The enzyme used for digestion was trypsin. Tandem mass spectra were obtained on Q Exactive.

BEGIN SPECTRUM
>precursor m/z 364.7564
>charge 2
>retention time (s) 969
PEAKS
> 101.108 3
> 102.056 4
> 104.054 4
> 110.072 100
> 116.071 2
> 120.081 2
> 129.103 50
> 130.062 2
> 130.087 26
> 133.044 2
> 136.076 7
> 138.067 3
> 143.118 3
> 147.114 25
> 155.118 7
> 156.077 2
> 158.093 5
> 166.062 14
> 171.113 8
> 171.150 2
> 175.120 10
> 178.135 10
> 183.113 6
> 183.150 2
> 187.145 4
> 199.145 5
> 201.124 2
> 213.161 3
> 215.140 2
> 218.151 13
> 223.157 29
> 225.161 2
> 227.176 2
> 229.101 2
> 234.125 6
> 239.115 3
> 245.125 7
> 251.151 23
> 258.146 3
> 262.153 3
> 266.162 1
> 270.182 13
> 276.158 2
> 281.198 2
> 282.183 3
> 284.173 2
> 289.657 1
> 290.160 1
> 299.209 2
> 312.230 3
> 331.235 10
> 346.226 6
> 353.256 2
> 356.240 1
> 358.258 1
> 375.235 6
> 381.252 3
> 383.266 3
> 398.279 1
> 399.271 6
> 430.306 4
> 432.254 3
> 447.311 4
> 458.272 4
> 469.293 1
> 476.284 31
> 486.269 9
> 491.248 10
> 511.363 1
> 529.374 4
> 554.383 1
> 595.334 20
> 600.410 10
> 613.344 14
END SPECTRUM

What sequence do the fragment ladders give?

Precursor (2+) at m/z 364.7564: neutral mass 727.498 Da.

For the y series, read from the C-terminus and start from water plus a proton (19.018):
y1 147.114: +128.096 = K
y2 218.151: +71.037 = A
y3 331.235: +113.084 = L/I
y4 430.306: +99.071 = V
y5 529.374: +99.068 = V
y6 600.410: +71.036 = A
Interval from the last y ion to the full peptide (MH+): 128.10 = K

b ladder (N-terminus first), start = proton (1.007):
b? 299.209: +298.202 = an unassigned stretch
b? 398.279: +99.070 = V
b? 511.363: +113.084 = L/I
Gap between the last b ion and the whole peptide (MH+, less water): 199.13 = a gap that could be A + K

The peptide matched here is KAVVLAK; its mass is calculated as 727.496 Da. Note that the steps do not separate L from I.

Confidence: 0.99
Interpreted peaks: a1 at 101.108, y1-H2O at 129.103, y1-NH3 at 130.087, y1 at 147.114, b2-NH3 at 183.113, y2-NH3 at 201.124, y2 at 218.151, b3-H2O at 281.198, b3-NH3 at 282.183, b3 at 299.209, y3 at 331.235, prec-NH3 2+ at 356.240, b4-NH3 at 381.252, b4 at 398.279, y4 at 430.306, b5 at 511.363, y5 at 529.374, y6 at 600.410